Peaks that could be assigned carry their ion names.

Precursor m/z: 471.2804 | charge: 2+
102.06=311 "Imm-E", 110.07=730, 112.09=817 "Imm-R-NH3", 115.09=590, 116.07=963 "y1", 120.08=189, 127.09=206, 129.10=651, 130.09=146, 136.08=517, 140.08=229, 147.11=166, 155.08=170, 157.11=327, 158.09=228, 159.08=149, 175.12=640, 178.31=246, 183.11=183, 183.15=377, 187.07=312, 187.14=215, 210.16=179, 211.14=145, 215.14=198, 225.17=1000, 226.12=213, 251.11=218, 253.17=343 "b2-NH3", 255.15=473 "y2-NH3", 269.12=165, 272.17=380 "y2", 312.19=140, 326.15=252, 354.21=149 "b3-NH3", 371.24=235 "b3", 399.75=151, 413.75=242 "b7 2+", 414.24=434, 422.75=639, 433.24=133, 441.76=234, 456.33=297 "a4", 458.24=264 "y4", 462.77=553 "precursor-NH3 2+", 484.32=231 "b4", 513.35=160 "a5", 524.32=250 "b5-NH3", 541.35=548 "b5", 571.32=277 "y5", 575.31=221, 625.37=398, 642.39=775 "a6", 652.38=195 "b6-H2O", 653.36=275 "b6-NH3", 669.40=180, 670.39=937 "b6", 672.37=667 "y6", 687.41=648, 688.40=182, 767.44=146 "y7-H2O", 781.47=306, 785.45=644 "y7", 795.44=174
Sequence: RLTLGERP
Reliability: high
PTMs: none | Elemental formula: C40H72N14O12 | Calculated monoisotopic mass: 940.5454 Da | Error: +0.9 ppm | Matched intensity: 45% | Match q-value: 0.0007 | Source protein: Phosphonoacetaldehyde hydrolase (O3P69_016622, A0AAW0SXM9) | Position in protein: 284-291 | Organism: Scylla paramamosain | Neutral mass: 940.546 Da | Stretches of unproven order: none

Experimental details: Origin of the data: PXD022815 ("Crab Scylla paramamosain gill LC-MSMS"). The sample was prepared from Scylla paramamosain. Protease: trypsin. Instrument used: Orbitrap Fusion Lumos. Fragmentation used: HCD.